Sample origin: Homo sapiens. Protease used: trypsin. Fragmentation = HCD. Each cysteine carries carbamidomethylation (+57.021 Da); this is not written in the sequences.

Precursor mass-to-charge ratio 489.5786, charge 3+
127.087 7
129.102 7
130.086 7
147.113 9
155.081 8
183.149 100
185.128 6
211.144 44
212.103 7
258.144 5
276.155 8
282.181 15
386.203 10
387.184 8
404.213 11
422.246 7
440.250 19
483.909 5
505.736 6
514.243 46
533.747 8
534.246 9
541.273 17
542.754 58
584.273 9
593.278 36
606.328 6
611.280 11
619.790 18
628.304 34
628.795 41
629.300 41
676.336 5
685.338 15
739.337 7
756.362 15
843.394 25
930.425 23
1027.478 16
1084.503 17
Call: PLATGPSSQSHQEK
Est. probability: 0.99
Modifications: none | Chemical formula: C61H99N19O23 | Precursor mass error: -1.5 ppm | Intensity explained: 97% | Backbone bonds with an ion: 13 of 13 | Protein's organism: Homo sapiens
Annotation: 127.087 internal-GP-CO, 129.102 y1-H2O, 130.086 y1-NH3, 147.113 y1, 155.081 internal-GP, 183.149 a2, 185.128 internal-LA, 211.144 b2, 258.144 y2-H2O, 276.155 y2, 282.181 b3, 386.203 y3-H2O, 387.184 y3-NH3, 404.213 y3, 440.250 b5, 514.243 y9++, 533.747 y10-H2O++, 534.246 y10-NH3++, 541.273 y4, 542.754 y10++, 584.273 y11-H2O++, 593.278 y11++, 606.328 b7-H2O, 611.280 y5-NH3, 619.790 y12-H2O++, 628.304 y5, 628.795 y12++, 629.300 y12++ isotope, 676.336 y13-H2O++, 685.338 y13++, 739.337 y6-NH3, 756.362 y6, 843.394 y7, 930.425 y8, 1027.478 y9, 1084.503 y10